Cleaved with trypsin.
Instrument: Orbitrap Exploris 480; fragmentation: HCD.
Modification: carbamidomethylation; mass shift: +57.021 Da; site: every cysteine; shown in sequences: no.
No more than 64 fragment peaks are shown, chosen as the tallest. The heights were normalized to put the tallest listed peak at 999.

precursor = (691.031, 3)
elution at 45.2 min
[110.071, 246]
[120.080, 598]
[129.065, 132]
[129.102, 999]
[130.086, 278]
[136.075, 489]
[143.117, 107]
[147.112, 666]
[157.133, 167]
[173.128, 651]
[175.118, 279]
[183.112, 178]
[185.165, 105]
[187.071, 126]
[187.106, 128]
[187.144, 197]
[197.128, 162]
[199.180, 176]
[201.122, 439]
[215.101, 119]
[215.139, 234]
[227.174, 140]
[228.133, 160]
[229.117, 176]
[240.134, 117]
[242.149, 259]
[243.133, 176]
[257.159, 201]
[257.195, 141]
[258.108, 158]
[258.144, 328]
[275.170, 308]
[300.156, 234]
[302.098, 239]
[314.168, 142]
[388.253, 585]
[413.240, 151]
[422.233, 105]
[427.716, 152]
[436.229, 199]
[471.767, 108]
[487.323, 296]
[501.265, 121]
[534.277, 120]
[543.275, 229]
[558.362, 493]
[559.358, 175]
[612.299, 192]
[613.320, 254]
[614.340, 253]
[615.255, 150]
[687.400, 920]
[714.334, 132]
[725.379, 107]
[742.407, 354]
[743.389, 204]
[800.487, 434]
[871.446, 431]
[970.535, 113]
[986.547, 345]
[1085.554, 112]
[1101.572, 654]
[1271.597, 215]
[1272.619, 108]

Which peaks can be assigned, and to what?
147.11 [y1], 275.17 [y2], 388.25 [y3], 487.32 [y4], 558.36 [y5], 687.40 [y6], 800.49 [y7], 986.55 [y9], 1101.57 [y10], 257.20 [b2], 129.10 [b2 2+], 501.27 [b4], 614.34 [b5], 742.41 [b6], 871.45 [b7], 436.23 [b7 2+], 1085.55 [b9], 543.28 [b9 2+], 1271.60 [b11], 130.09 [y1-NH3], 257.16 [y2-H2O], 258.14 [y2-NH3], 725.38 [b6-NH3], 427.72 [b7-NH3 2+], 534.28 [b9-H2O 2+], 187.07 [internal GE], 187.11 [internal VD-CO], 201.12 [internal DL-CO], 215.10 [internal VD], 215.14 [internal EI-CO], 229.12 [internal DL], 242.15 [internal LQ], 243.13 [internal EI], 258.11 [internal QE], 300.16 [internal GEI], 302.10 [internal DGE], 314.17 [internal IEA], 413.24 [internal IEAV]

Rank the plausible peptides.
KKEDLQEVDGEIEAVLQK
Match probability: 0.99

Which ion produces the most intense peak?
The ion b2 2+ gives the peak at m/z 129.102; it corresponds to the first 2 residues (KK), charge 2+.